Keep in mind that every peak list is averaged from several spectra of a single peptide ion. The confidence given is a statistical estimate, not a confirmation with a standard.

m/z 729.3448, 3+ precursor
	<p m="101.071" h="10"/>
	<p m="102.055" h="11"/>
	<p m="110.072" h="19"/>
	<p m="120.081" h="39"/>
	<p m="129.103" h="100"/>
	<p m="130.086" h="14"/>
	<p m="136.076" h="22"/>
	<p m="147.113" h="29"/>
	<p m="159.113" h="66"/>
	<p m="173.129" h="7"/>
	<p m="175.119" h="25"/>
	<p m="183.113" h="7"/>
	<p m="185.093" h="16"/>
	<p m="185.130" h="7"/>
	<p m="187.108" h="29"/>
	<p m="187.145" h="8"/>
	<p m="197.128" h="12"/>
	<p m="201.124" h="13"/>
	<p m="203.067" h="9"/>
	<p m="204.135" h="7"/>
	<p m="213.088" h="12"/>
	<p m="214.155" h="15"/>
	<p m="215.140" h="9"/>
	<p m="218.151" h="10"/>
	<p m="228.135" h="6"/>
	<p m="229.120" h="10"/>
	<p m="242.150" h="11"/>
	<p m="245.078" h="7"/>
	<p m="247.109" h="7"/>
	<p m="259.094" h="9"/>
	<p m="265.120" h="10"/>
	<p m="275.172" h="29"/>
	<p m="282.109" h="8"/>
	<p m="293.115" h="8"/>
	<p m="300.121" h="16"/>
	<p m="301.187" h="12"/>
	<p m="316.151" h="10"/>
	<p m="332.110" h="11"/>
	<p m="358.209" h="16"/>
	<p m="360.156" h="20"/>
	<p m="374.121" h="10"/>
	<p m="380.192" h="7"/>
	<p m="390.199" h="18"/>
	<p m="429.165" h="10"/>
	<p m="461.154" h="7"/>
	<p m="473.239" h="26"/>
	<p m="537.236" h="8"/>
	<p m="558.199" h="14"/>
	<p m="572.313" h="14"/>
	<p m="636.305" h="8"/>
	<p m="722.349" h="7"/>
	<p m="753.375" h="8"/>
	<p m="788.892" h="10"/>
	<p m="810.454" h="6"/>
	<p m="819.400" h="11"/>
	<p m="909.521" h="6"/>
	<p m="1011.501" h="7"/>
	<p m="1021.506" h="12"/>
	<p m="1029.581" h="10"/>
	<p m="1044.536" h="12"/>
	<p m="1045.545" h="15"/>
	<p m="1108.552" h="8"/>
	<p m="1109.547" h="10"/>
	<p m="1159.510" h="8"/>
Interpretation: SVEYMAAQGVEHLYEVGPGK with a sodium ion in place of a proton (+21.982 Da); the site is not settled, probable
Taxon: Escherichia coli
Fragment annotation: 129.103 is y1-H2O | 159.113 is a2 | 147.113 is y1 | 187.108 is b2 | 136.076 is imm. Y | 110.072 is imm. H | 358.209 is y4 | 130.086 is y1-NH3 | 301.187 is y3 | 1021.506 is y9 | 102.055 is imm. E | 788.892 is y15++ | 101.071 is imm. Q | 316.151 is b3 | 753.375 is y14++ | 380.192 is internal-EHL | 204.135 is y2

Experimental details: In terms of species, the sample is from Escherichia coli. The peptide ions were fragmented by HCD.